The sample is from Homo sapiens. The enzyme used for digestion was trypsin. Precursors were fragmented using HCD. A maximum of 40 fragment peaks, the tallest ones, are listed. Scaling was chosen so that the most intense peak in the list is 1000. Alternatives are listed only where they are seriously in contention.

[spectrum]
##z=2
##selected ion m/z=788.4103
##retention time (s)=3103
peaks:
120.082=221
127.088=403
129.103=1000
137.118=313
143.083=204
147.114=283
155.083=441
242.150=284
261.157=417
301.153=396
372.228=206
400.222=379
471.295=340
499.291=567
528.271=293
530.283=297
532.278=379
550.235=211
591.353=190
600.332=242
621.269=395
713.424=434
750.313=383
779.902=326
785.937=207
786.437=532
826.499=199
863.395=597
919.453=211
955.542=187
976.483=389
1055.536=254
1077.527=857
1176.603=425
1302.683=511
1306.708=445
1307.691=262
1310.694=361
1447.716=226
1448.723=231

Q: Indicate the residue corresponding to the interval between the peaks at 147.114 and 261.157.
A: The observed gap, 114.043, agrees with the residue mass of asparagine (N), 114.043.

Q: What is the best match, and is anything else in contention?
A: KGDVVTILEAC(+57.02)ENK
Est. probability: 0.99
Other contenders: none

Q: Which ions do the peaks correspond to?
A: 147.114 -> y1+ +K, 261.157 -> y2+ +N, 550.235 -> y4+ +C(+57.02)E, 621.269 -> y5+ +A, 750.313 -> y6+ +E, 863.395 -> y7+ +L, 976.483 -> y8+ +I, 1077.527 -> y9+ +T, 1176.603 -> y10+ +V, 1447.716 -> y13+ +GDV, 301.153 -> b3+ +KGD, 400.222 -> b4+ +V, 499.291 -> b5+ +V, 600.332 -> b6+ +T, 713.424 -> b7+ +I, 826.499 -> b8+ +L, 955.542 -> b9+ +E, 129.103 -> y1-H2O+, 372.228 -> a4+, 471.295 -> a5+, 779.902 -> p-NH3++, 1448.723 -> y13+ isotope

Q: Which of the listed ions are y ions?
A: y1, y2, y4, y5, y6, y7, y8, y9, y10 and y13.

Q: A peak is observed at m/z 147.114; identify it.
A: Assignment for m/z 147.114: y1+, i.e. the last residue (K), charge 1+.

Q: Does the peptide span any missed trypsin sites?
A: Missed after K1; count 1.